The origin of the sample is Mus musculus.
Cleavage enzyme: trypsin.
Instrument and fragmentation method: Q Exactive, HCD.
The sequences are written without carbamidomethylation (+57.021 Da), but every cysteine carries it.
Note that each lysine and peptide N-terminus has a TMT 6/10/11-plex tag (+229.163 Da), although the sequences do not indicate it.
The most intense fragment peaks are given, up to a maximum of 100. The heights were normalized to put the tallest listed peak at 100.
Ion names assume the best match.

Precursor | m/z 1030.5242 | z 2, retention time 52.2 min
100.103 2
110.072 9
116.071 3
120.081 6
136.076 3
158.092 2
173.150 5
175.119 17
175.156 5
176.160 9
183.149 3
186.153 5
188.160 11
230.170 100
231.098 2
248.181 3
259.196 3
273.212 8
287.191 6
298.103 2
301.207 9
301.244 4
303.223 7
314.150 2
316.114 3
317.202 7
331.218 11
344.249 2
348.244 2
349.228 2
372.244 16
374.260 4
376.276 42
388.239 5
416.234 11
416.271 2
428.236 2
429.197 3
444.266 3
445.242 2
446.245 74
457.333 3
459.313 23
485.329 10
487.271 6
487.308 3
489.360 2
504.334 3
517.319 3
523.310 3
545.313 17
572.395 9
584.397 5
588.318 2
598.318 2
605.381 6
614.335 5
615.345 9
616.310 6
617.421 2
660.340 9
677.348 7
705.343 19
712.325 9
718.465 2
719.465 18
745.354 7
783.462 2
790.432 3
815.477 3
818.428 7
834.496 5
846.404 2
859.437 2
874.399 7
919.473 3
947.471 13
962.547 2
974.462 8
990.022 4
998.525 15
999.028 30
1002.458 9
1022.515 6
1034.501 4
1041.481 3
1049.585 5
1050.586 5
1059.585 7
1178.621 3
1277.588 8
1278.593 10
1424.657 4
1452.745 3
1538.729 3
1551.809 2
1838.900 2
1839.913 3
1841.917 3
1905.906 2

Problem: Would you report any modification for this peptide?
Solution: Yes, the peptide is modified: oxidation on M12.

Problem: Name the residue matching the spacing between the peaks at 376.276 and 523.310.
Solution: The two peaks differ by 147.034; this matches methionine (M) with oxidation, residue mass 147.035.

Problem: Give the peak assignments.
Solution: 376.276 y1 | 523.310 y2 | 783.462 y4 | 331.218 b1 | 446.245 b2 | 545.313 b3 | 705.343 b4 | 818.428 b5 | 947.471 b6 | 1034.501 b7 | 1277.588 b9 | 1424.657 b10 | 459.313 y2-64 | 572.395 y3-64 | 719.465 y4-64 | 834.496 y5-64 | 962.547 y6-64 | 1049.585 y7-64 | 1178.621 y8-64 | 428.236 b2-18 | 303.223 a1 | 517.319 a3 | 677.348 a4 | 790.432 a5 | 919.473 a6 | 998.525 p-64^2+ | 120.081 F immonium | 230.170 cleaved tag | 999.028 p-64^2+ iso1 | 1050.586 y7-64 iso1 | 1278.593 b9 iso1

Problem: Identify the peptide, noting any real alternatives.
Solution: TDVCLESQDFLM[+15.9949]K
Confidence: 0.99

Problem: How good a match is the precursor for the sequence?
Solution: Theoretical m/z 1030.5259; mass error -1.6 ppm.

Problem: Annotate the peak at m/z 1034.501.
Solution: m/z 1034.501 corresponds to b7, i.e. the first 7 residues (TDVCLES), charge 1+.